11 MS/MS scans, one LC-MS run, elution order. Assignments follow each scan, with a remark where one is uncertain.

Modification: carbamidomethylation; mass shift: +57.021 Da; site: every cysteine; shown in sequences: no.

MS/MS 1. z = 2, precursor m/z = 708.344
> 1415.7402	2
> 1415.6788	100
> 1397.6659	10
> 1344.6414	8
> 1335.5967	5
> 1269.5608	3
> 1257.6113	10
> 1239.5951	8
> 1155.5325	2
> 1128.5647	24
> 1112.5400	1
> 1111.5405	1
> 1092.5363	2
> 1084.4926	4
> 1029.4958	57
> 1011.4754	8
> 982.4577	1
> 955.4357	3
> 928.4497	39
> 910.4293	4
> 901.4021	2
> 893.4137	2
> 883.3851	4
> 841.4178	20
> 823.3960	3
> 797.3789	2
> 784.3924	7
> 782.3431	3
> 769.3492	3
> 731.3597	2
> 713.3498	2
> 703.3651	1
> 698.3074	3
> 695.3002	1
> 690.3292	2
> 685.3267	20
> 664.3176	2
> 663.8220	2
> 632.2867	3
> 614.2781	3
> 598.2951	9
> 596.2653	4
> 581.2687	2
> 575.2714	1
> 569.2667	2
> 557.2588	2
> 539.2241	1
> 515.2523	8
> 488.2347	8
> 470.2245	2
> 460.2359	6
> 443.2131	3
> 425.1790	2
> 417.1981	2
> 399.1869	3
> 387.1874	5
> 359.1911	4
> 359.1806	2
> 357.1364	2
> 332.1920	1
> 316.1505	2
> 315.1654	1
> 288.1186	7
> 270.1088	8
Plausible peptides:
- VSEATHAVSSDANK - 0.65
Fragment assignments: 270.1088: internal SEA-H2O; 288.1186: internal SEA; 315.1654: y3-NH3; 316.1505: b3; 332.1920: y3; 359.1911: a4; 387.1874: b4; 470.2245: b5-H2O; 488.2347: b5; 515.2523: y10++; 569.2667: b12-H2O++; 910.4293: y9-H2O; 928.4497: y9; 1029.4958: y10; 1084.4926: b11; 1155.5325: b12; 1269.5608: b13; 1415.6788: parent

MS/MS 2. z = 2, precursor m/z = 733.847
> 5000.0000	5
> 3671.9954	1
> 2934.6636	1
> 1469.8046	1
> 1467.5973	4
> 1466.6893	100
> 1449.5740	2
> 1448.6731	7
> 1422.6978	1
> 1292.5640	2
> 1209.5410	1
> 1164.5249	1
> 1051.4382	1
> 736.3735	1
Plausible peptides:
- EKEEEFENTRR - 0.60
Fragment assignments: 1209.5410: y9; 1292.5640: b10; 1466.6893: parent

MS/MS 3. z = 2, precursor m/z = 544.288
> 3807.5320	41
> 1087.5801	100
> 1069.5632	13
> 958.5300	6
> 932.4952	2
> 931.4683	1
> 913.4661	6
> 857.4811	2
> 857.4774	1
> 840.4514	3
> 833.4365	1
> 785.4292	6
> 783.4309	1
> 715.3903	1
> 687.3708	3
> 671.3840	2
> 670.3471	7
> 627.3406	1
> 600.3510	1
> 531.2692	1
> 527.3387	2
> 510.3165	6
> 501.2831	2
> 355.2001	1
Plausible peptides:
- ETGICPVRR - 0.98
Mods: only the fixed ones | Order not fixed by the main ion series: G3-I4, P6-R8
Fragment assignments: 510.3165: y4-NH3; 527.3387: y4; 670.3471: y5-NH3; 687.3708: y5; 783.4309: y6-NH3; 840.4514: y7-NH3; 857.4774: y7; 913.4661: b8; 958.5300: y8

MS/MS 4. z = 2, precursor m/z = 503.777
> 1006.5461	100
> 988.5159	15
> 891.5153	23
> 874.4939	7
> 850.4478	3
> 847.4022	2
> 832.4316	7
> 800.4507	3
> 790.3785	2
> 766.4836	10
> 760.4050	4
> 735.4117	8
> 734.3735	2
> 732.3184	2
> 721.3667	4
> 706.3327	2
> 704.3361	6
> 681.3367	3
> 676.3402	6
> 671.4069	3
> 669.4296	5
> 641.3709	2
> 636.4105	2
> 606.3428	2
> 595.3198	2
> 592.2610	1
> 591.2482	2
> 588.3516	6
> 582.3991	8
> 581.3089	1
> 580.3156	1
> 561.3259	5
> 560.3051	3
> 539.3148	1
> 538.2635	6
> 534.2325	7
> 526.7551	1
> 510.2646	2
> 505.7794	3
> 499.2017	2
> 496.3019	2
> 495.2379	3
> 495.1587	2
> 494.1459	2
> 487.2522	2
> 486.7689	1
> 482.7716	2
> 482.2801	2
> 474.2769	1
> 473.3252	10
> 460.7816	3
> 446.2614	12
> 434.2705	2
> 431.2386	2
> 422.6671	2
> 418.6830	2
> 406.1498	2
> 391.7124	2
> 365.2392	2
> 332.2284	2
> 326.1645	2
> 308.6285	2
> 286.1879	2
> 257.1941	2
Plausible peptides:
- DRFDGLKR - 0.98
Mods: none | Order not fixed by the main ion series: none
Fragment assignments: 286.1879: y2-NH3; 446.2614: y7++; 473.3252: y4; 534.2325: b4; 588.3516: y5; 591.2482: b5; 676.3402: a6; 704.3361: b6; 735.4117: y6; 832.4316: b7; 874.4939: y7-NH3; 891.5153: y7; 1006.5461: parent

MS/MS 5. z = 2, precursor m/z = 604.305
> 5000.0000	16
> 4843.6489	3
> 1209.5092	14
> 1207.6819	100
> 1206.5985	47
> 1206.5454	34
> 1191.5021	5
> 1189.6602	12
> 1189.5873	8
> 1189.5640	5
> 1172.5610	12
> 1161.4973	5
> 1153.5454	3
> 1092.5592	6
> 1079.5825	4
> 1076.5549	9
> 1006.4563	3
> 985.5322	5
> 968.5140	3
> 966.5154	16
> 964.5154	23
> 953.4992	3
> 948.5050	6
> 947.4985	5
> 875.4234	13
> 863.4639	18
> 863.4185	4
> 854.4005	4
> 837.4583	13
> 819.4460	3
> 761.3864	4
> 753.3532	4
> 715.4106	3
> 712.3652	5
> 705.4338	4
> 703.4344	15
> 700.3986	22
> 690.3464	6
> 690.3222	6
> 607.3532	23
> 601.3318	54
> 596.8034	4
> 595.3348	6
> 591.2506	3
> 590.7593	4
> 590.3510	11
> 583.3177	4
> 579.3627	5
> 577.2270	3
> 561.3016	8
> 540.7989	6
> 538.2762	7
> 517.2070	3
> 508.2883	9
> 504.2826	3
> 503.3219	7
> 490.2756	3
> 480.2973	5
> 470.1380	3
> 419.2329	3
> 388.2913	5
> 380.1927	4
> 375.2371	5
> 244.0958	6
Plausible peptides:
- DQTCLSDLKK - 0.99
Mods: only the fixed ones | Order not fixed by the main ion series: L8-K10
Fragment assignments: 244.0958: b2; 388.2913: y3; 503.3219: y4; 538.2762: y9-NH3++; 590.3510: y5; 703.4344: y6; 863.4639: y7; 947.4985: y8-NH3; 964.5154: y8; 1092.5592: y9
Likely interfering peptide: KLEHVPELSR, 2+, precursor 604.34. Ions: 375.2371: y3; 508.2883: b4; 601.3318: y5; 607.3532: b5; 700.3986: y6; 837.4583: y7; 1079.5825: y9

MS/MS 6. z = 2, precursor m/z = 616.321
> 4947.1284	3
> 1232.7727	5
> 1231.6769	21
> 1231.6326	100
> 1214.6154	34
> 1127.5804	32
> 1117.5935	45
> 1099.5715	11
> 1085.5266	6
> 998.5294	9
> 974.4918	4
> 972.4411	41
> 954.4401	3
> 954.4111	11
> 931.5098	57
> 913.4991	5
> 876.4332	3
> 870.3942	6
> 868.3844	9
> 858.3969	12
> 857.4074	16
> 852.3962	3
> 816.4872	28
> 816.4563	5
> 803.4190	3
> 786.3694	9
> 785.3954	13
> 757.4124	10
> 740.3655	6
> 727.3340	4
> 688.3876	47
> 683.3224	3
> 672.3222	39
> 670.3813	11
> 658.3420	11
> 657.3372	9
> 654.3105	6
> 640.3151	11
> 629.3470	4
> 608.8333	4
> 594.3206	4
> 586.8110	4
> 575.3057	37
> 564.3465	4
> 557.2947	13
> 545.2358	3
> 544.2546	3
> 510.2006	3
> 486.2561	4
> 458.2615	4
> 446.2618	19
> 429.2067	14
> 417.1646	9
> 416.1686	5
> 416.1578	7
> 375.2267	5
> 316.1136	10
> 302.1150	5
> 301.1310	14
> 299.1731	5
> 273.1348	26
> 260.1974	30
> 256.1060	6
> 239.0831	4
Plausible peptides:
- NWDKVEAEIK - 0.95
Mods: none | Order not fixed by the main ion series: V5-E8
Fragment assignments: 260.1974: y2; 273.1348: a2; 301.1310: b2; 416.1578: b3; 544.2546: b4; 670.3813: y6-H2O; 688.3876: y6; 816.4872: y7; 913.4991: y8-H2O; 931.5098: y8; 954.4401: b8-H2O; 972.4411: b8; 1085.5266: b9; 1099.5715: y9-H2O; 1117.5935: y9; 1231.6326: parent

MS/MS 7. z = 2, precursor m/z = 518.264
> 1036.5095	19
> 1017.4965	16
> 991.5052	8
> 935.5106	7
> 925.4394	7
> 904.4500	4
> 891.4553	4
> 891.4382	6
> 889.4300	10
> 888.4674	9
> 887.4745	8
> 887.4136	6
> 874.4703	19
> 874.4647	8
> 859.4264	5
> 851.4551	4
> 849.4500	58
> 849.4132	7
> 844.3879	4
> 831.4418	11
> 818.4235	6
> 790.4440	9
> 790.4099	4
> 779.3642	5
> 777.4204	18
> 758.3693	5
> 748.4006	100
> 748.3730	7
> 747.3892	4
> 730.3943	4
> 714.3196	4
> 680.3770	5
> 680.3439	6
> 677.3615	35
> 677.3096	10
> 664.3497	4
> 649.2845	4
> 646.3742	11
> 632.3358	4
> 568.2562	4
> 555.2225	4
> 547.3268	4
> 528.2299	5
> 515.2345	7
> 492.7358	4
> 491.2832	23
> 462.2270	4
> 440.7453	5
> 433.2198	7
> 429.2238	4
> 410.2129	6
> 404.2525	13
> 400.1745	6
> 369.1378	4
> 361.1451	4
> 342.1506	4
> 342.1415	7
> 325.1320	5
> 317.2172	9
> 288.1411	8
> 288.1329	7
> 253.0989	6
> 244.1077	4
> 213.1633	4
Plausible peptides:
- WTAWSSLGK - 0.98
Mods: none | Order not fixed by the main ion series: L7-G8
Fragment assignments: 288.1329: b2; 317.2172: y3; 404.2525: y4; 491.2832: y5; 677.3615: y6; 730.3943: y7-H2O; 748.4006: y7; 831.4418: y8-H2O; 849.4500: y8; 889.4300: b8

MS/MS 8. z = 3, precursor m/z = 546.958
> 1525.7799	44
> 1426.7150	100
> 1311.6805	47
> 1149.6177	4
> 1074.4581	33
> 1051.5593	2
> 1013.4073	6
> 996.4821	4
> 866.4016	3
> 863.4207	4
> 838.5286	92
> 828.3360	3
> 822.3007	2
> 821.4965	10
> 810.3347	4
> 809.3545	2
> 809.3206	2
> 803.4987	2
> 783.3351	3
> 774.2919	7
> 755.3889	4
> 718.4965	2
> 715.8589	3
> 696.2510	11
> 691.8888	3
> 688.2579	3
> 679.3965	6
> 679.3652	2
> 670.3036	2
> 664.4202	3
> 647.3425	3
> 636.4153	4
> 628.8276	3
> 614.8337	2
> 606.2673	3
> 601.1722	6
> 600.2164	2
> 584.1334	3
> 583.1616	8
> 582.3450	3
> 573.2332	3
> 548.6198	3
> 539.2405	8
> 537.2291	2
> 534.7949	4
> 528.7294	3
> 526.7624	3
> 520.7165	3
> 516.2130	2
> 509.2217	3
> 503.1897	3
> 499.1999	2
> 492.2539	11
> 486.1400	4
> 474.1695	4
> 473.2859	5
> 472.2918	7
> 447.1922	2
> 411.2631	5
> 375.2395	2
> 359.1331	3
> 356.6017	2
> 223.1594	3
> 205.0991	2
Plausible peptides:
- IVDGWDDPRLPTVR - 0.85
Mods: none | Order not fixed by the main ion series: G4-W5, P8-L10, T12-R14
Fragment assignments: 375.2395: y3; 411.2631: internal LPTV; 472.2918: y4; 534.7949: y9++; 647.3425: y11-H2O++; 664.4202: internal PRLPTV; 783.3351: b7-H2O; 821.4965: y7-NH3; 838.5286: y7; 1051.5593: y9-NH3; 1311.6805: y11; 1426.7150: y12; 1525.7799: y13

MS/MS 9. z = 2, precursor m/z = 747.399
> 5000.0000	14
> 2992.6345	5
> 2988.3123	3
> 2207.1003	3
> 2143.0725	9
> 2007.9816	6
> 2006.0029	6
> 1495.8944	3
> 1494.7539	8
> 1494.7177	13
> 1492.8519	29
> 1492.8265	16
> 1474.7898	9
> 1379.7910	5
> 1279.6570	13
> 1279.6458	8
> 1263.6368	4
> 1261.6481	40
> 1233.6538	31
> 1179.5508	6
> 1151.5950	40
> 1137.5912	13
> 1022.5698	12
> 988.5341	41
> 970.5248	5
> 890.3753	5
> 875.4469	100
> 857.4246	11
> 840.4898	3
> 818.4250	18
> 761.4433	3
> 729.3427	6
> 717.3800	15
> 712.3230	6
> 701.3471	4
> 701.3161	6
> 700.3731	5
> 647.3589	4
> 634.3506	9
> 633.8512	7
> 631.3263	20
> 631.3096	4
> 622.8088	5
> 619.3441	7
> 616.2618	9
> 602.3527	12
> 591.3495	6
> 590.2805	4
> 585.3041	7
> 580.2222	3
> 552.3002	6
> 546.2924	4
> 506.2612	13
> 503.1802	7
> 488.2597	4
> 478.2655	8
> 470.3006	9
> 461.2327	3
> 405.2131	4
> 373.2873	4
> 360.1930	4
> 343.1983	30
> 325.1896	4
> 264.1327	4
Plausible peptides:
- YQITLTLDLGDNK - 0.25
Fragment assignments: 264.1327: a2; 325.1896: internal QIT-H2O; 343.1983: internal QIT; 405.2131: b3; 478.2655: a4; 506.2612: b4; 546.2924: y5; 591.3495: a5; 619.3441: b5; 875.4469: y8; 970.5248: y9-H2O; 988.5341: y9

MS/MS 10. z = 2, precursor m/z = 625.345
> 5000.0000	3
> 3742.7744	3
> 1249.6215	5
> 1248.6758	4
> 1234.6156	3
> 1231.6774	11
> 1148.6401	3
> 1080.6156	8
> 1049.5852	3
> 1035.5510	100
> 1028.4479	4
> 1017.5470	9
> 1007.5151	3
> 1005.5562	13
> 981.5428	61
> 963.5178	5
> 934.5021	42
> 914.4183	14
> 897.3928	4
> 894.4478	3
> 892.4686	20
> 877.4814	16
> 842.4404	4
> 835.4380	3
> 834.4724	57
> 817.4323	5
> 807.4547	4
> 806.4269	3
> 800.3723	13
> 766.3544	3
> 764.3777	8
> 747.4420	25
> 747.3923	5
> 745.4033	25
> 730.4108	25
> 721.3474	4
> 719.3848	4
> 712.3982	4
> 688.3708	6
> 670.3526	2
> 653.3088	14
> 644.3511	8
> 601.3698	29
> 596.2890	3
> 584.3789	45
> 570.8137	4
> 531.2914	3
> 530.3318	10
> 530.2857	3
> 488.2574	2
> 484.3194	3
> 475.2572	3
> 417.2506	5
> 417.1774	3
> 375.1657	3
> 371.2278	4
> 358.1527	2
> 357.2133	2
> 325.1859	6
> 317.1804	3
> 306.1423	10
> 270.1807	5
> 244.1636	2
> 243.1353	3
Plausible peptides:
- TITGFEALIER - 0.99
Mods: none | Order not fixed by the main ion series: I9-R11
Fragment assignments: 417.2506: y3; 530.3318: y4; 601.3698: y5; 712.3982: y6-H2O; 730.4108: y6; 877.4814: y7; 934.5021: y8; 1017.5470: y9-H2O; 1035.5510: y9; 1148.6401: y10
Likely interfering peptide: GLVFSYPVQIK, 2+, precursor 625.86. Ions: 270.1807: b3; 584.3789: y5; 747.4420: y6; 834.4724: y7; 981.5428: y8; 1080.6156: y9

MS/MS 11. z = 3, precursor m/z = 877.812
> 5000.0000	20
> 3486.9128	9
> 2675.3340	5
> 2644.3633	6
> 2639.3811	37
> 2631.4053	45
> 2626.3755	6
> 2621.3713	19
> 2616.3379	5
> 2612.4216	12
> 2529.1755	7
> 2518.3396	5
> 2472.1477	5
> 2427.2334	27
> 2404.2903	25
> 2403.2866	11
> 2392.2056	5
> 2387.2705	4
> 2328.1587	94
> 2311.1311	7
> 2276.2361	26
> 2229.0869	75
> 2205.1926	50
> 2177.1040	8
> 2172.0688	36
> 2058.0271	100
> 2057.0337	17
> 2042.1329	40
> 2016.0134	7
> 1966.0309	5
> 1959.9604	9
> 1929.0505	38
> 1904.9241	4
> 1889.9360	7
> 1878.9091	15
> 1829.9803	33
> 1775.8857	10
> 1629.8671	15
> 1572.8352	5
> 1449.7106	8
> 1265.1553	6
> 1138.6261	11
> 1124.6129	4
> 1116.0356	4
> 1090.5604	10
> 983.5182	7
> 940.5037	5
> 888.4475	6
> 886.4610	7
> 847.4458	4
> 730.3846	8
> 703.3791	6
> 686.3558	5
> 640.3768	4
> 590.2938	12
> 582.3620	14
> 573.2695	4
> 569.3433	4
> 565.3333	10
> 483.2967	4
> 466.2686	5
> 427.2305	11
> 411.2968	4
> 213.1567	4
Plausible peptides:
- LNQAYIISIGINQKPEM[+15.9949]LVGATNK - 0.85
Mods: oxidation on M17 | Order not fixed by the main ion series: I7-K24
Fragment assignments: 427.2305: b4; 573.2695: b5-NH3; 590.2938: b5; 686.3558: b6-NH3; 703.3791: b6; 886.4610: b8-NH3; 1138.6261: y21++; 1929.0505: y18; 2042.1329: y19; 2205.1926: y20; 2276.2361: y21; 2387.2705: y22-NH3; 2404.2903: y22; 2518.3396: y23; 2631.4053: parent

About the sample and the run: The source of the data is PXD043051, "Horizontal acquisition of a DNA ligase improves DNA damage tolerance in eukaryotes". organism=Adineta vaga. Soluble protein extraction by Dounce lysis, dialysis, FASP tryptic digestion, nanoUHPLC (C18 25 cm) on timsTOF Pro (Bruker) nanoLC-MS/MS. Sample conditions: material: whole animal soluble protein extract. Proteins were subjected to digestion with trypsin. Acquired on timsTOF Pro.